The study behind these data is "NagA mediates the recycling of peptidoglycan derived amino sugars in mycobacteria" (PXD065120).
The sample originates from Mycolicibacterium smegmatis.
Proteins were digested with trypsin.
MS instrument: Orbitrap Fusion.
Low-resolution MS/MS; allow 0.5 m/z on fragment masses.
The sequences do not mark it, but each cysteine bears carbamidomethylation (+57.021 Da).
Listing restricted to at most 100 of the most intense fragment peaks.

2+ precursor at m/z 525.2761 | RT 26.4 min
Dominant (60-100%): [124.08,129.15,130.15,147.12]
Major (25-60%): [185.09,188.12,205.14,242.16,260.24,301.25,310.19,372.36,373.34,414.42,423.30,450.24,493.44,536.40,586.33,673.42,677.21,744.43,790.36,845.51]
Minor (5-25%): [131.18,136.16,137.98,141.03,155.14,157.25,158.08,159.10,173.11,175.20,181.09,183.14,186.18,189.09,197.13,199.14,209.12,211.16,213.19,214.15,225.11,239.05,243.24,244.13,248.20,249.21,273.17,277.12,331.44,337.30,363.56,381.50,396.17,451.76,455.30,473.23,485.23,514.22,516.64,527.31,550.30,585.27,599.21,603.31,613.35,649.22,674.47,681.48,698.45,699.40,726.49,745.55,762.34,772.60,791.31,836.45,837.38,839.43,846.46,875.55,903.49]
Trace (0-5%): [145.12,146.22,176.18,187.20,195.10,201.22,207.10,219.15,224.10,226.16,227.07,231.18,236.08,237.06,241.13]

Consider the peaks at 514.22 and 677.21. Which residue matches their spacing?
Subtraction gives 162.99, which matches the residue mass of tyrosine (Y) (163.06).

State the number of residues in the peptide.
Its length is 9 residues.

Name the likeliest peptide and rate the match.
GM[Oxidation]TAHYLLK (confidence 0.99)

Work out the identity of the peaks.
147.12  y1
260.24  y2
373.34  y3
536.40  y4
673.42  y5
337.30  y5^2+
744.43  y6
845.51  y7
423.30  y7^2+
205.14  b2
514.22  b5
677.21  b6
790.36  b7
903.49  b8
129.15  y1-H2O
242.16  y2-H2O
875.55  a8
136.16  immonium Y
674.47  y5 13C
745.55  y6 13C
791.31  b7 13C
846.46  y7 13C

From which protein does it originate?
Quinone oxidoreductase (MSMEG_3106, A0QWY3), residues 138 to 146 (not unique: other genes encoding it, 1).